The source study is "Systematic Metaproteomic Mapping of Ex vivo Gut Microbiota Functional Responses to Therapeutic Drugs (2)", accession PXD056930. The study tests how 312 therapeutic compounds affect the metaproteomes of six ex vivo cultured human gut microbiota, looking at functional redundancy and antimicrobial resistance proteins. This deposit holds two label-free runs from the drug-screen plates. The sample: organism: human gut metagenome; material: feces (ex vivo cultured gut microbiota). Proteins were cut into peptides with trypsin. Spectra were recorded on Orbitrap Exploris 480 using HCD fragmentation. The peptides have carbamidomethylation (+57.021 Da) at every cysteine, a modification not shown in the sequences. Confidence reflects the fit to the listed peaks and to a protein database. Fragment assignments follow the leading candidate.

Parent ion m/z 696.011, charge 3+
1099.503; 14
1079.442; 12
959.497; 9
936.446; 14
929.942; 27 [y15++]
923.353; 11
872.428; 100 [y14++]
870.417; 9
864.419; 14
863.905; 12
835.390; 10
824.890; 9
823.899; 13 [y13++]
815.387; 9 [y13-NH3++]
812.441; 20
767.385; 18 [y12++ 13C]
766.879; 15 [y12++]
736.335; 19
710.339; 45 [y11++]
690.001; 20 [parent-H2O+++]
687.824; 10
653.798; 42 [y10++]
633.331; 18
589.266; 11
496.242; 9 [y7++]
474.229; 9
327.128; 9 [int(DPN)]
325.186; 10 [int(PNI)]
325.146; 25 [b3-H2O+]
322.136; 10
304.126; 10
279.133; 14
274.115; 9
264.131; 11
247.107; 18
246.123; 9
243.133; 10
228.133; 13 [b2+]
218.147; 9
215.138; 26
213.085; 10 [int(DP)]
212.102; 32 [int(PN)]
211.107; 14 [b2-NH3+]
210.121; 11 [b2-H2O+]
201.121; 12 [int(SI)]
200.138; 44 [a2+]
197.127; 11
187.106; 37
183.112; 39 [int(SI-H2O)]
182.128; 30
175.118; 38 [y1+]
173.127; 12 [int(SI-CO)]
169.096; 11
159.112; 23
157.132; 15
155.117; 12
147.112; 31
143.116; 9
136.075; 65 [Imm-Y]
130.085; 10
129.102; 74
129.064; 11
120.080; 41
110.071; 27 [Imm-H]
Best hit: QVDPNIIGEEHYSICRR - 99%
PTMs: only the fixed ones | Monoisotopic mass: 2085.0062 Da | Matched intensity: 51% | Backbone bonds with an ion: 8 of 16 | Residues the ladder does not order: Q1-V2, G8-E10, H11-R16